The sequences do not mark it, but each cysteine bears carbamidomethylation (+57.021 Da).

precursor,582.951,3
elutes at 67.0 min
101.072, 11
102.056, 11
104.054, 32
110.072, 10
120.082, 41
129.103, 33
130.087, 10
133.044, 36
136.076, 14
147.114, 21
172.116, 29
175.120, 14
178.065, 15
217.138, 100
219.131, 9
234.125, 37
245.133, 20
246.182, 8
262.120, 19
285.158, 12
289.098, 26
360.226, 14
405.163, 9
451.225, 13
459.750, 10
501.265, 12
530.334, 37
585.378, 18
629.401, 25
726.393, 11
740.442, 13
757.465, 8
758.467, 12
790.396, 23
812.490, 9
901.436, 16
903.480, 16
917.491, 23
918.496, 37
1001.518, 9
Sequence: ESDDTVVFQTHVVDR
Conf.: uncertain
Next best: n/a
Observed mass: 1745.831 Da
Fragment annotation: 120.082 [Imm-F] | 175.120 [y1] | 501.265 [y8^2] | 726.393 [y6] | 102.056 [a1] | 101.072 [Imm-Q] | 110.072 [Imm-H] | 1001.518 [y8]

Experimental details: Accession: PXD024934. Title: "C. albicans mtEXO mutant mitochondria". The origin of the sample is Candida albicans. Conditions of this sample: material: isolated mitochondria; extract: FASP trypsin digest. Digested with trypsin. Spectra from LTQ Orbitrap Elite, fragmentation method HCD.